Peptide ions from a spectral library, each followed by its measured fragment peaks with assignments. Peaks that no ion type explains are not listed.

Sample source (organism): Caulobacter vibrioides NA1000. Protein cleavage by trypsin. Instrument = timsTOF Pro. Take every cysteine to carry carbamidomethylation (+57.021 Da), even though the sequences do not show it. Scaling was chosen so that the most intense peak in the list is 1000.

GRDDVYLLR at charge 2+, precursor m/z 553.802
1106.596=1000 (precursor)
1032.548=22 (y8-NH3)
932.488=19 (b8)
904.489=14 (a8)
893.472=28 (y7)
819.397=36 (b7)
791.402=19 (a7)
778.447=14 (y6)
706.315=38 (b6)
678.323=13 (a6)
663.420=42 (y5)
564.350=26 (y4)
543.253=18 (b5)
444.183=47 (b4)
427.158=12 (b4-NH3)
271.175=14 (y2-NH3)
Certainty: confident, 99%

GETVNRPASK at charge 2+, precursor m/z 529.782
872.489=1000 (y8)
854.481=177 (y8-H2O)
825.419=171 (b8)
771.447=816 (y7)
672.375=812 (y6)
657.337=151 (b6)
558.335=101 (y5)
541.310=73 (y5-NH3)
501.271=92 (y9²⁺)
428.239=107 (y8-NH3²⁺)
369.176=78 (b4-H2O)
201.123=76 (internal-TV)
Certainty: confident, 99%

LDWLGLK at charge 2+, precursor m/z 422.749
731.406=616 (y6)
616.384=1000 (y5)
430.301=542 (y4)
415.202=203 (b3)
412.290=64 (y4-H2O)
397.186=75 (b3-H2O)
357.191=114 (internal-WLG)
317.218=415 (y3)
302.113=225 (internal-DW)
260.196=114 (y2)
242.185=53 (y2-H2O)
Certainty: confident, 99%

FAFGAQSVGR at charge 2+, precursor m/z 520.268
1039.532=41 (precursor)
892.461=193 (y9)
821.425=1000 (y8)
803.417=34 (y8-H2O)
674.357=927 (y7)
657.332=53 (y7-NH3)
617.335=333 (y6)
600.314=15 (y6-NH3)
546.298=373 (y5)
529.271=59 (y5-NH3)
528.288=18 (y5-H2O)
418.241=267 (y4)
401.211=16 (y4-NH3)
347.170=16 (internal-AFGA)
331.209=42 (y3)
314.179=16 (y3-NH3)
276.132=79 (internal-AFG)
232.140=17 (y2)
219.110=27 (b2)
205.095=21 (internal-FG)
Certainty: confident, 99%